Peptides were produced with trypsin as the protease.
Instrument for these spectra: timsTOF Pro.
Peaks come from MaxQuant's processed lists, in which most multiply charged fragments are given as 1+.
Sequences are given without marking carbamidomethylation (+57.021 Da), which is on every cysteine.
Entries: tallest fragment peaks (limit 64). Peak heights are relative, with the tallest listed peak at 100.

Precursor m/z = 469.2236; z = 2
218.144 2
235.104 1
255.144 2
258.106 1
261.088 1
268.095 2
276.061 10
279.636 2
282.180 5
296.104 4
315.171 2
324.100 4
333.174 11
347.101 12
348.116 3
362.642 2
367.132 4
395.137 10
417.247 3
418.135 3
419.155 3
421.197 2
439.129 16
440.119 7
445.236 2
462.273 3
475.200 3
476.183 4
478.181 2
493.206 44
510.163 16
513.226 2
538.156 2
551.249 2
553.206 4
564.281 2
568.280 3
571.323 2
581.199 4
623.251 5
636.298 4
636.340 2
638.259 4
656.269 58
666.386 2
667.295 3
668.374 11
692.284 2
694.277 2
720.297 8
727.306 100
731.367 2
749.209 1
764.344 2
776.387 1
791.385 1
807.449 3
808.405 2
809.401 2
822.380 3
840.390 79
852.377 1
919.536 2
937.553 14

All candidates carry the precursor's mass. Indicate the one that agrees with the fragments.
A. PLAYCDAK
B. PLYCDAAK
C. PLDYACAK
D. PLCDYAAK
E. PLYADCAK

A
Count of matched b and y ions: 7 for A, 3 for B, 3 for C, 3 for D and 5 for E.

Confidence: 99%
Assignments: 282.180 = b3; 296.104 = int. YC-CO; 324.100 = int. YC; 333.174 = y3; 347.101 = int. CDA; 395.137 = int. AYC; 439.129 = int. YCD; 475.200 = y4-H2O; 476.183 = y4-NH3; 493.206 = y4; 510.163 = int. AYCD; 638.259 = y5-H2O; 656.269 = y5; 720.297 = b6; 727.306 = y6; 822.380 = y7-H2O; 840.390 = y7